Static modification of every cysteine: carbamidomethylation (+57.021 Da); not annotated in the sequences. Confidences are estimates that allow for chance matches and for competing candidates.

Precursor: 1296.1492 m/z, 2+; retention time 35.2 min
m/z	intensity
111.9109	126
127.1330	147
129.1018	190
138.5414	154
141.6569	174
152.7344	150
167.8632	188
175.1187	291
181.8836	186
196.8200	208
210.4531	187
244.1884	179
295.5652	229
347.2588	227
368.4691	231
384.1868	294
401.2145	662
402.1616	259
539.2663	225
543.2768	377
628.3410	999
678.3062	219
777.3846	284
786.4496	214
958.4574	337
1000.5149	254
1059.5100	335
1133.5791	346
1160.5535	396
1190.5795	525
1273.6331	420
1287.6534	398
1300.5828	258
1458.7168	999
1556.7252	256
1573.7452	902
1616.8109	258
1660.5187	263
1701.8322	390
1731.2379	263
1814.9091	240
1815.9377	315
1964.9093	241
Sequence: IVSGGEAYLKDGQLTTTNDNLPER
Estimated probability: 0.99
Modifications: none
Monoisotopic mass: 2590.2875 Da
Cleavages seen: 12 of 23
Peak annotations:
111.9109	126	n/a
127.1330	147	n/a
129.1018	190	n/a
138.5414	154	n/a
141.6569	174	n/a
152.7344	150	n/a
167.8632	188	n/a
175.1187	291	y1
181.8836	186	n/a
196.8200	208	n/a
210.4531	187	n/a
244.1884	179	n/a
295.5652	229	n/a
347.2588	227	n/a
368.4691	231	n/a
384.1868	294	y3-NH3
401.2145	662	y3
402.1616	259	n/a
539.2663	225	n/a
543.2768	377	b6
628.3410	999	y5
678.3062	219	n/a
777.3846	284	b8
786.4496	214	n/a
958.4574	337	y8
1000.5149	254	n/a
1059.5100	335	y9
1133.5791	346	b11
1160.5535	396	y10
1190.5795	525	n/a
1273.6331	420	y11
1287.6534	398	n/a
1300.5828	258	n/a
1458.7168	999	y13
1556.7252	256	y14-NH3
1573.7452	902	y14
1616.8109	258	b16-NH3
1660.5187	263	n/a
1701.8322	390	y15
1731.2379	263	n/a
1814.9091	240	y16
1815.9377	315	n/a
1964.9093	241	n/a

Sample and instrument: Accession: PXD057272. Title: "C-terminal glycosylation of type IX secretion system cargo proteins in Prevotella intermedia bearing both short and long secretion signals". The sample analysed here came from Prevotella intermedia ATCC 25611 = DSM 20706. Recorded for this sample: strain: ATCC 25611; medium: brain-heart infusion and tryptic soy broth with hemin, vitamin K and cysteine; time: 24 h growth. Proteolysis was carried out with trypsin. Instrument for these spectra: Orbitrap Fusion Lumos.